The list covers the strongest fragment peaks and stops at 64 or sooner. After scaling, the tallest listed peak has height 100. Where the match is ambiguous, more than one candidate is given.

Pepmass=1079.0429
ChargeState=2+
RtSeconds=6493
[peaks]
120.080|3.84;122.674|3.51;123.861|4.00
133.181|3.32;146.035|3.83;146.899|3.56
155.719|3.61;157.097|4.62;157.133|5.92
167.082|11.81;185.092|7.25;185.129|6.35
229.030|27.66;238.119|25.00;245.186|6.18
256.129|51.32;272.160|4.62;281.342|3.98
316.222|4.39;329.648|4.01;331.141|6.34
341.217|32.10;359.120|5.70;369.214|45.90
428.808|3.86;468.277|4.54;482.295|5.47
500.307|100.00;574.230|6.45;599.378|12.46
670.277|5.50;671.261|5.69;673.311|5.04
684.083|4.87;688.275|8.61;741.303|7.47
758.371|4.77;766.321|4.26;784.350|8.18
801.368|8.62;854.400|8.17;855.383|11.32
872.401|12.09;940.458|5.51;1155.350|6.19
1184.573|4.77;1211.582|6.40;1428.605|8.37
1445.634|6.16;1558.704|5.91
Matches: {"LSEDENLALNEC[Carbamidomethyl]GLVPSALL": "90%"}
Monoisotopic mass: 2156.0671 Da | Error: +1.9 ppm | Explained intensity: 73% | Bonds covered: 9 of 19 | Termini: one end was not made by the enzyme
Marked peaks: y2 (245.186) | y3 (316.222) | y5 (500.307) | y6 (599.378) | b5 (574.230) | b6 (688.275) | b7 (801.368) | b8 (872.401) | b13 (1445.634) | b14 (1558.704) | y5-H2O (482.295) | b6-H2O (670.277) | b6-NH3 (671.261) | b7-NH3 (784.350) | b8-H2O (854.400) | b8-NH3 (855.383) | b13-NH3 (1428.605) | internal-PS-CO (157.097) | internal-LA-CO (157.133) | internal-PS-H2O (167.082) | internal-PS (185.092) | internal-LA (185.129) | internal-PSA-H2O (238.119) | internal-PSA (256.129) | internal-SAL (272.160) | internal-C[Carbamidomethyl]GL (331.141) | internal-DEN (359.120) | internal-PSAL (369.214)

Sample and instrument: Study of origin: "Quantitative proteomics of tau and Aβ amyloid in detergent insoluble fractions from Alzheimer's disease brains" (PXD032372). The specimen is from Homo sapiens. Experimental condition: material: frontal cortex; clinical group: Alzheimer's disease. Digestion protease: trypsin. Fragmentation by HCD; spectra measured on Orbitrap Eclipse.